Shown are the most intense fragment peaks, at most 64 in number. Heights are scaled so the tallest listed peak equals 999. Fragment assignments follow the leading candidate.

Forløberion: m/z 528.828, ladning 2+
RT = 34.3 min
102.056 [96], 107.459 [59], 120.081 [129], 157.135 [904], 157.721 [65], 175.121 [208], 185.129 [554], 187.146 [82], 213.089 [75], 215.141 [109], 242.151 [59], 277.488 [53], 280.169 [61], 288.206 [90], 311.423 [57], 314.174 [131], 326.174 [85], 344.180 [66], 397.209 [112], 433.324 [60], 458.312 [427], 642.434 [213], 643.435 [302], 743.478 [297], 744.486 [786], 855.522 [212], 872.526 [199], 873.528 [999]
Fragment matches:
175.121: y1
288.206: y2
458.312: y4
642.434: y6
743.478: y7
872.526: y8
185.129: b2
314.174: b3
397.209: b4-H2O
157.135: a2
187.146: internal-TL-CO
215.141: internal-TL
242.151: internal-LAG
102.056: imm. E
Match: ALETLAGLIR
Certainty: 0.99
Next best: none in contention
Modifications: none
Elemental formula: C47H85N13O14
Calculated mass: 1055.6339 Da
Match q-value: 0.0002
Protein match: MBL fold hydrolase (C3Y92_09915, A0A4V0YQU5)
Protein positions: 437-446

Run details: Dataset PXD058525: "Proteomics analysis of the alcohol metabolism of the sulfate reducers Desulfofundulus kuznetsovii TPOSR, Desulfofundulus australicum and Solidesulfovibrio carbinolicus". Digestion protease: trypsin. Acquired on Orbitrap Exploris 480 with HCD.